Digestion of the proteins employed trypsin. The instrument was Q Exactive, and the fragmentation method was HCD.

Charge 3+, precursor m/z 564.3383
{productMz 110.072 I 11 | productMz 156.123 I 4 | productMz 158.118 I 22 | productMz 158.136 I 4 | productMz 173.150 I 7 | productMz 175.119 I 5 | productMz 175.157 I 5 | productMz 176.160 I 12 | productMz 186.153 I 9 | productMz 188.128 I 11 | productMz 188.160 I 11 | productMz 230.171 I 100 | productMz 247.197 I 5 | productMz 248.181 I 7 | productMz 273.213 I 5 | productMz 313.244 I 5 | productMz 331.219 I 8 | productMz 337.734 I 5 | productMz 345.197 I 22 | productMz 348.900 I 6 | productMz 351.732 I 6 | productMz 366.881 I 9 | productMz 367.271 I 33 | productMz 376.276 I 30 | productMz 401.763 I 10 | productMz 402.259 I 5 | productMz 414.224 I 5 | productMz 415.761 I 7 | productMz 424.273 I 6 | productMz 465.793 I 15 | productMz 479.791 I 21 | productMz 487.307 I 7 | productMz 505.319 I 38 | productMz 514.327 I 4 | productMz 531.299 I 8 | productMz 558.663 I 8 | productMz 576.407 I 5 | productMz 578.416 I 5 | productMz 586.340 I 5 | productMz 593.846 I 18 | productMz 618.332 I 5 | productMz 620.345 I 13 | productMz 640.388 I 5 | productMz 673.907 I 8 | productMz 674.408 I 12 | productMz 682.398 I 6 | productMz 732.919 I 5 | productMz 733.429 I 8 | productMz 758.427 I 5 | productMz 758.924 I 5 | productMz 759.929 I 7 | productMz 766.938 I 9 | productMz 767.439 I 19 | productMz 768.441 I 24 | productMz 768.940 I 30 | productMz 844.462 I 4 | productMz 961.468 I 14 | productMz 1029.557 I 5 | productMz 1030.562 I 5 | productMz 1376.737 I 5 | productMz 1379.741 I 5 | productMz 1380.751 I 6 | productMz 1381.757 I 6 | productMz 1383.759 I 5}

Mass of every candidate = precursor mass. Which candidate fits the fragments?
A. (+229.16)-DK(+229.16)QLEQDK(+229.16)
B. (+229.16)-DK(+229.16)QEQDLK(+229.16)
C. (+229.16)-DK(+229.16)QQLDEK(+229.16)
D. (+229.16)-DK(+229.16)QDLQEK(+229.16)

Selected: C, (+229.16)-DK(+229.16)QQLDEK(+229.16). The matched b and y ions number 5 for A, 5 for B, 10 for C and 7 for D.

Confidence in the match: near certain
Fragment assignments: intact tag (230.171); b1 (345.197); b2(2+) (351.732); y1 (376.276); b3(2+) (415.761); b4(2+) (479.791); y2-18 (487.307); y2 (505.319); parent-17(3+) (558.663); b6(2+) (593.846); y3 (620.345); y7(2+) (673.907); y7(2+) 13C (674.408); y4 (733.429); y5-17 (844.462)